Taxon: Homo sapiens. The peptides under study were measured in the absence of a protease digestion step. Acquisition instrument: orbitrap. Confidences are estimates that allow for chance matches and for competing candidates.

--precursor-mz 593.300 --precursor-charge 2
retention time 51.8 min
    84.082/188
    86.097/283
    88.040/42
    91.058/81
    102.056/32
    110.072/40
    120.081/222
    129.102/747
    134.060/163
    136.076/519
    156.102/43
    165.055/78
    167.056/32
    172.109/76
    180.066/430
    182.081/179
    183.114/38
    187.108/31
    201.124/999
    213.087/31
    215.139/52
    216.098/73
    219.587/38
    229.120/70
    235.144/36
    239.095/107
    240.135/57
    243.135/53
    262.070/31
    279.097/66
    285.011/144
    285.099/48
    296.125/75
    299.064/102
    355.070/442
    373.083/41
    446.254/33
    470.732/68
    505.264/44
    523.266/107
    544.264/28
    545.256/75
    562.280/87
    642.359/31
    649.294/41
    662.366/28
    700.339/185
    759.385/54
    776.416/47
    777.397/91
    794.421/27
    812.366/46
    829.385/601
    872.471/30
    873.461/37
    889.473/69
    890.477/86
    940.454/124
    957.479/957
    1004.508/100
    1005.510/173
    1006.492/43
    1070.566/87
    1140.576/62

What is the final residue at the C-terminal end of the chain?
Tyrosine, Y.

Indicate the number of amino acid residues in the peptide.
9 residues in total.

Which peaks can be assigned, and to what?
y1 +Y at 182.081 | y2 +N at 296.125 | y5 +RFT at 700.339 | y6 +E at 829.385 | y7 +K at 957.479 | y8 +I at 1070.566 | b2 +DI at 229.120 | b5 +KER at 642.359 | b7 +FT at 890.477 | y2-NH3 at 279.097 | y6-NH3 at 812.366 | y7-NH3 at 940.454 | y7-NH3²⁺ at 470.732 | b7-H2O at 872.471 | a1 at 88.040 | a2 at 201.124 | int TN at 216.098 | imm(K-NH3) at 84.082 | imm(L/I) at 86.097 | imm(E) at 102.056 | imm(F) at 120.081 | imm(Y) at 136.076

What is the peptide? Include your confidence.
DIKERFTNY
Confidence: 0.99

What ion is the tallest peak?
m/z: 201.124 | Ion: a2 | Description: the first 2 residues (DI), charge 1+, minus CO